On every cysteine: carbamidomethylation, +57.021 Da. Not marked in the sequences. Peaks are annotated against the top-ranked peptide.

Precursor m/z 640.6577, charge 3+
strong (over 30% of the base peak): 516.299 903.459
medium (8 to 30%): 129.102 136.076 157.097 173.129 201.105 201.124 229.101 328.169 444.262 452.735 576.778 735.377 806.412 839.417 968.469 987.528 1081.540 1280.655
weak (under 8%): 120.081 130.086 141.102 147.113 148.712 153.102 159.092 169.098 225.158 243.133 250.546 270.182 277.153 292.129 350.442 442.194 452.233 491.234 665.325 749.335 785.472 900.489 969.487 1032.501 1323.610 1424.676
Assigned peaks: a_2 129.102, y_1-17 130.086, imm Y 136.076, internal-PA-28 141.102, y_1 147.113, b_2 157.097, imm W 159.092, internal-PA 169.098, internal-PM-28 201.105, internal-PM 229.101, b_3 270.182, internal-YQ 292.129, internal-PMV 328.169, internal-PAASD 442.194, y_3-18 444.262, y_8^2 452.233, y_8^2 M+1 452.735, internal-PMVY 491.234, y_7 806.412, y_8 903.459, y_9 1032.501, y_11 1323.610
Best match: GVLPMVYQEPAASDW(ox)LK (70%) or another sequence or form (30%)

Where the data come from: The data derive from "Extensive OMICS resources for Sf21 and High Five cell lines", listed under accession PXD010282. The study covers Spodoptera frugiperda and Trichoplusia ni. The sample: strain: High Five; material: cells; extract: tryptic peptides, high pH reversed-phase prefractionated; method: MaxQuant Andromeda peak list, HCD FTMS. Digestion enzyme: trypsin. Peaks come from MaxQuant's processed lists, in which most multiply charged fragments are given as 1+.